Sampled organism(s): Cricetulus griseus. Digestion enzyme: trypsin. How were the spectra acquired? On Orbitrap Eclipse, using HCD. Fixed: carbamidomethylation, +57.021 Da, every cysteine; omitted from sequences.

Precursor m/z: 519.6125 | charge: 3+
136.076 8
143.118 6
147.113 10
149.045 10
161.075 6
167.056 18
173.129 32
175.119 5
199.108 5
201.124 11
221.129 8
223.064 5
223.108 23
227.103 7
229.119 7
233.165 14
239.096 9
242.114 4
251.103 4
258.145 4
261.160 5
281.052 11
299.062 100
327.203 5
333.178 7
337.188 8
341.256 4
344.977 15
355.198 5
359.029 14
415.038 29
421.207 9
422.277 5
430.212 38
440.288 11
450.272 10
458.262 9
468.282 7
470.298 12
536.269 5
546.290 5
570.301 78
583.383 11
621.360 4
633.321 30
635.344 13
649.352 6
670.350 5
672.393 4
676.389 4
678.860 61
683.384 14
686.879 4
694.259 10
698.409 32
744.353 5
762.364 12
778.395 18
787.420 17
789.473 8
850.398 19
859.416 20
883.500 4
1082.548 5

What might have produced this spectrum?
KLVEIDPESNVGEK (99%)

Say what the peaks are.
y1 147.113 | y3 333.178 | y5 546.290 | y6 633.321 | y7 762.364 | y8 859.416 | y8²⁺ 430.212 | b3 341.256 | b4 470.298 | b5 583.383 | b6 698.409 | y2-H2O 258.145 | y7-H2O 744.353 | y8-H2O²⁺ 421.207